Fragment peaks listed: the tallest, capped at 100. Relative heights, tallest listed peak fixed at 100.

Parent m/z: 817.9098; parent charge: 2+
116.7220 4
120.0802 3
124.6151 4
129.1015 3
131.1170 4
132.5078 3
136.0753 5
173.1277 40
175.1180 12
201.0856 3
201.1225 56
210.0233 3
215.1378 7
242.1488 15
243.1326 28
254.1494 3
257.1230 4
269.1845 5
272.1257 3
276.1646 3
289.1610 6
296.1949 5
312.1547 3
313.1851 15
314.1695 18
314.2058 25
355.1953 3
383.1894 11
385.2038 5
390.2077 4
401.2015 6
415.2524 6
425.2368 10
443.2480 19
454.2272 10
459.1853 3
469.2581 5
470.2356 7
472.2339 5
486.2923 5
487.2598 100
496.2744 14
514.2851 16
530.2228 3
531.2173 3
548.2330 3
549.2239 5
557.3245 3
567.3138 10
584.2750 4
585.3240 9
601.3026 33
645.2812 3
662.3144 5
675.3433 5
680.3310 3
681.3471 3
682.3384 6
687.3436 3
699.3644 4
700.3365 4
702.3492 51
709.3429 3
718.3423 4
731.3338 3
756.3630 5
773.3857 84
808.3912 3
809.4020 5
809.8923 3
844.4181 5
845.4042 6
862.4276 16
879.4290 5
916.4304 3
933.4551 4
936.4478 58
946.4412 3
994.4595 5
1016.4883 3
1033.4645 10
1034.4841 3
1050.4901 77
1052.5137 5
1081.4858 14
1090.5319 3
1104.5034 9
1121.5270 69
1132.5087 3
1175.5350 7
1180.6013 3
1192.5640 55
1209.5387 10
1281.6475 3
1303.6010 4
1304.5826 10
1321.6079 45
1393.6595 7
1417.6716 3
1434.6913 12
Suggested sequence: SIIEAANYATNPTNR (near certain)
Calculated monoisotopic mass: 1633.8060 Da
Mass error: -0.6 ppm
Intensity explained: 81%
Backbone bonds with an ion: 13 of 14
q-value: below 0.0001
Neutral mass: 1633.805 Da
Marked peaks: 487.26 is y4; 773.39 is y7; 1050.49 is y9; 1121.53 is y10; 936.45 is y8; 201.12 is b2; 1192.56 is y11; 702.35 is y6; 1321.61 is y12; 173.13 is a2; 601.30 is y5; 243.13 is IE internal; 314.21 is b3; 443.25 is b4; 314.17 is IEA internal; 862.43 is b8; 514.29 is b5; 496.27 is b5-H2O; 1434.69 is y13; 175.12 is y1; 1033.46 is y9-NH3; 425.24 is b4-H2O; 1304.58 is y12-NH3; 567.31 is b6-H2O; 1104.50 is y10-NH3; 585.32 is b6; 1175.54 is y11-NH3; 215.14 is IE-CO internal; 470.24 is y4-NH3; 415.25 is a4; 289.16 is y2; 845.40 is b8-NH3; 682.34 is b7-NH3; 385.20 is IEAA internal; 296.19 is b3-H2O; 136.08 is Y immonium; 756.36 is y7-NH3; 844.42 is b8-H2O; 486.29 is a5; 390.21 is y3; 699.36 is b7; 584.28 is y5-NH3; 933.46 is b9; 257.12 is AAN internal; 1303.60 is y12-H2O; 916.43 is b9-NH3; 557.32 is a6; 201.09 is EA internal; 681.35 is b7-H2O; 1417.67 is y13-NH3

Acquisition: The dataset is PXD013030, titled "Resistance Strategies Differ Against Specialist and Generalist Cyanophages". Enzyme: trypsin. The fragmentation method was HCD, and the measurements were made on Q Exactive.